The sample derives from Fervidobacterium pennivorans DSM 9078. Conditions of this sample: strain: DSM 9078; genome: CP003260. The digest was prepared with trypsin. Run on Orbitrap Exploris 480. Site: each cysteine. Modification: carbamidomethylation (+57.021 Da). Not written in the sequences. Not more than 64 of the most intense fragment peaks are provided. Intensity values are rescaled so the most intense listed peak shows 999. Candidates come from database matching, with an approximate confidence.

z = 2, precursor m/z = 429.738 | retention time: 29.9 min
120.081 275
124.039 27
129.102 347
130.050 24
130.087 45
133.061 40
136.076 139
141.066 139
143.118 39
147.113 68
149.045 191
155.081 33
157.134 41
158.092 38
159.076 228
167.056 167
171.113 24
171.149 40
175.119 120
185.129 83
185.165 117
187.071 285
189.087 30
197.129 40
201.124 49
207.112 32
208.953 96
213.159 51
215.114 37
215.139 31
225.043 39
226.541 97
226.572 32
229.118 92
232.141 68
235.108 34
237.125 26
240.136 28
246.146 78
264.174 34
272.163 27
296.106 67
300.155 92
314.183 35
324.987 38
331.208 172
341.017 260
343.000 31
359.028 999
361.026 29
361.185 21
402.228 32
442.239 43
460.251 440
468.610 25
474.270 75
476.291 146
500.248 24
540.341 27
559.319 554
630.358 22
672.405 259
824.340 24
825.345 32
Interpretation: GEIVEVGR
Assignment confidence: 99%
Alternative assignments: nothing close
Chemical formula: C36H63N11O13
Monoisotopic mass: 857.4607 Da
Cleavages seen: 6 of 7
From protein: Acyl-CoA hydrolase (Ferpe_0538, H9UAY3)
Protein's organism: Fervidobacterium pennivorans
Neutral mass: 857.461 Da
Fragment ions:
120.081 275 unassigned
124.039 27 unassigned
129.102 347 unassigned
130.050 24 unassigned
130.087 45 unassigned
133.061 40 unassigned
136.076 139 unassigned
141.066 139 unassigned
143.118 39 unassigned
147.113 68 unassigned
149.045 191 unassigned
155.081 33 unassigned
157.134 41 unassigned
158.092 38 y1-NH3
159.076 228 a2
167.056 167 unassigned
171.113 24 unassigned
171.149 40 unassigned
175.119 120 y1
185.129 83 unassigned
185.165 117 unassigned
187.071 285 b2
189.087 30 unassigned
197.129 40 unassigned
201.124 49 unassigned
207.112 32 unassigned
208.953 96 unassigned
213.159 51 unassigned
215.114 37 y2-NH3
215.139 31 unassigned
225.043 39 unassigned
226.541 97 unassigned
226.572 32 unassigned
229.118 92 unassigned
232.141 68 y2
235.108 34 unassigned
237.125 26 unassigned
240.136 28 unassigned
246.146 78 unassigned
264.174 34 unassigned
272.163 27 a3
296.106 67 unassigned
300.155 92 b3
314.183 35 y3-NH3
324.987 38 unassigned
331.208 172 y3
341.017 260 unassigned
343.000 31 unassigned
359.028 999 unassigned
361.026 29 unassigned
361.185 21 unassigned
402.228 32 unassigned
442.239 43 y4-H2O
460.251 440 y4
468.610 25 unassigned
474.270 75 unassigned
476.291 146 unassigned
500.248 24 unassigned
540.341 27 unassigned
559.319 554 y5
630.358 22 unassigned
672.405 259 y6
824.340 24 unassigned
825.345 32 unassigned